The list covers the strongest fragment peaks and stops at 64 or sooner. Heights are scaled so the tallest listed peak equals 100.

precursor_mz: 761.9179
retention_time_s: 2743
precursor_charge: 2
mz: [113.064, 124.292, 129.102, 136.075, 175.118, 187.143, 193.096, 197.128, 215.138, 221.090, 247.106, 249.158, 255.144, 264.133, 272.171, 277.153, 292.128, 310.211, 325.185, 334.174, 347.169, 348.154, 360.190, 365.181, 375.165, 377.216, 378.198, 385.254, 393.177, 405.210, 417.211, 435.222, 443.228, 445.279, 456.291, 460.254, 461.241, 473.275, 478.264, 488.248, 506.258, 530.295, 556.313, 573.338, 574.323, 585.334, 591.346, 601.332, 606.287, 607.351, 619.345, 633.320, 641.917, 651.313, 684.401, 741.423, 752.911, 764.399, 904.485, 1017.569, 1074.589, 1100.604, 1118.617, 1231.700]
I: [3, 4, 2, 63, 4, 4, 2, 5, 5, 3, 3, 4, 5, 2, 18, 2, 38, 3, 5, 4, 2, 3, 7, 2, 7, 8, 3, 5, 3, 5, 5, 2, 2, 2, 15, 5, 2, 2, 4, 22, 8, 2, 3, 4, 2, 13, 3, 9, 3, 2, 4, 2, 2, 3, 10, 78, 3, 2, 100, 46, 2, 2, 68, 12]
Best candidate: AGYLTLYGVEALPR
Chance of being right: 0.99
Modifications: none; Elemental formula: C71H111N17O20; Monoisotopic mass: 1521.8191 Da; Error: +1.4 ppm; Share of listed intensity explained: 88%; Cleavages seen: 11 of 13; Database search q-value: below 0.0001; From protein: Prostacyclin synthase (PTGIS, A0A8I3PJM8); Taxon: Canis lupus; Order not shown by the fragments: A1-Y3
Ion assignments: y8 at 904.49; y7 at 741.42; y10 at 1118.62; immonium Y at 136.08; y9 at 1017.57; b3 at 292.13; b5-H2O at 488.25; y2 at 272.17; y4 at 456.29; y5 at 585.33; y11 at 1231.70; y6 at 684.40; b6-H2O at 601.33; a4 at 377.22; b5 at 506.26; int YLT-H2O at 360.19; y3 at 385.25; b4 at 405.21; int LT at 215.14; y2-NH3 at 255.14; int LT-H2O at 197.13; int YL-CO at 249.16; a5 at 478.26; y1 at 175.12; b6 at 619.35; int LT-CO at 187.14; int GYL at 334.17; int YLT at 378.20; int GY at 221.09; parent-H2O++ at 752.91; a6 at 591.35; int YL at 277.15; a3 at 264.13; int GYLT at 435.22; y10-H2O at 1100.60; b7-H2O at 764.40; y11-H2O++ at 607.35; int GY-CO at 193.10

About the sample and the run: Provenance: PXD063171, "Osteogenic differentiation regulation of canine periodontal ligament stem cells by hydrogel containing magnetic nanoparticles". The sample originates from Canis lupus lupus. The study tests whether an injectable silk fibroin hydrogel containing magnetic nanohydroxyapatite and/or osteogenic growth peptide promotes osteogenic differentiation of canine periodontal ligament stem cells. Proteomics of cells cultured with the different hydrogel formulations was used to identify the signalling pathways involved. Sample details: material: periodontal ligament stem cells. Protease for the digest: trypsin. Acquired on Q Exactive.